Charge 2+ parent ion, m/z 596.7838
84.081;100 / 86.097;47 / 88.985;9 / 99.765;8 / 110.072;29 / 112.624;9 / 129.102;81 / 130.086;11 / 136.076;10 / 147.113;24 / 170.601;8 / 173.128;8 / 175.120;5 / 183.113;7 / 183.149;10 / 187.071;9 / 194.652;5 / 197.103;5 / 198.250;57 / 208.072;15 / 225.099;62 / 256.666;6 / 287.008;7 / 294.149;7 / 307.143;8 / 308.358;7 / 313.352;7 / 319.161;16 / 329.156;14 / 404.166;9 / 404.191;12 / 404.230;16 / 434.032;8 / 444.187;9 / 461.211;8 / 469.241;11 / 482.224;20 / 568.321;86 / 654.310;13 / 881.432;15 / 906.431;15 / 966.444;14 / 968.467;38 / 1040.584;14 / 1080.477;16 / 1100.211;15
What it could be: {"SHSNITAYGDK": "firm"}
Mods: none | Monoisotopic mass: 1191.5520 Da | Matched intensity: 52% | Source protein: protein kinase C (A0A3Q0KLX8) | Residues: 940-950 | Protein's organism: Schistosoma mansoni | Observed mass: 1191.553 Da | Stretches of unproven order: S1-H2, N4-I5, T6-A7, G9-D10
Assignments: 84.08 (immonium K-NH3), 86.10 (immonium L/I), 110.07 (immonium H), 129.10 (y1-H2O), 130.09 (y1-NH3), 136.08 (immonium Y), 147.11 (y1), 197.10 (a2), 225.10 (b2), 319.16 (y3), 482.22 (y4), 654.31 (y6), 881.43 (y8), 968.47 (y9)

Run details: The material is from Schistosoma mansoni. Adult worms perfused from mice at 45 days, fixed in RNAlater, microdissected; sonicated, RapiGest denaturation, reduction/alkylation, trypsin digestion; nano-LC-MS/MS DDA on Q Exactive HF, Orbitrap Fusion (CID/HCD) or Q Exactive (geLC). Experimental condition: material: esophageal fragment; time: adult, 45 days after mouse infection. Digestion of the proteins employed trypsin.